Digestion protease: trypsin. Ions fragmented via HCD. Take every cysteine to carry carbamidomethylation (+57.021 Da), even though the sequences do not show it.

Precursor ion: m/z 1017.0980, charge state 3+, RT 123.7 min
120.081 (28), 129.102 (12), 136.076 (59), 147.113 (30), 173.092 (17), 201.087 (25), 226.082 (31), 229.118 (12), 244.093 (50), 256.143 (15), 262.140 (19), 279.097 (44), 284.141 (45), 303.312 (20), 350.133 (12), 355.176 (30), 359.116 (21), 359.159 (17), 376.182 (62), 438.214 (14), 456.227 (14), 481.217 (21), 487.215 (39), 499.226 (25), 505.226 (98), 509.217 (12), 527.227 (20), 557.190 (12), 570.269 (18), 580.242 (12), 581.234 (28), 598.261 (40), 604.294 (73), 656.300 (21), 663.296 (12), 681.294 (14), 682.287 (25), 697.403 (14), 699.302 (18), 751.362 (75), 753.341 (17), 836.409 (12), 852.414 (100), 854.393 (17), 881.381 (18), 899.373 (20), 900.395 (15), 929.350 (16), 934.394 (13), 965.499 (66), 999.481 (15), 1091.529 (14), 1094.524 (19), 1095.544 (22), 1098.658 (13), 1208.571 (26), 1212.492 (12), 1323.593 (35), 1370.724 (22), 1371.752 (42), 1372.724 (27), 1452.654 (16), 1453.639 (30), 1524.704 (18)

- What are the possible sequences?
  1. ENPWATAEYDYDAAEDNELTFVENDK (confidence 99%)

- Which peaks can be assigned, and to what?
  147.113 y1 +K, 262.140 y2 +D, 376.182 y3 +N, 505.226 y4 +E, 604.294 y5 +V, 751.362 y6 +F, 852.414 y7 +T, 965.499 y8 +L, 1094.524 y9 +E, 1208.571 y10 +N, 1323.593 y11 +D, 1452.654 y12 +E, 244.093 b2 +EN, 527.227 b4 +PW, 598.261 b5 +A, 699.302 b6 +T, 899.373 b8 +AE, 129.102 y1-H2O, 359.159 y3-NH3, 487.215 y4-H2O, 753.341 y13-H2O++, 226.082 b2-H2O, 509.217 b4-H2O, 580.242 b5-H2O, 581.234 b5-NH3, 681.294 b6-H2O, 682.287 b6-NH3, 881.381 b8-H2O, 499.226 a4, 570.269 a5, 173.092 int AT, 201.087 int AE, 229.118 int VE, 256.143 int PW-CO, 279.097 int YD, 284.141 int PW, 350.133 int YDA, 355.176 int PWA, 456.227 int PWAT, 557.190 int YDYD, 656.300 int PWATAE, 120.081 imm(F), 136.076 imm(Y)

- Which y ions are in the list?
  y1, y2, y3, y4, y5, y6, y7, y8, y9, y10, y11 and y12.

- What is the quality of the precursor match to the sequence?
  Expected m/z 1017.1001; deviation -2.1 ppm.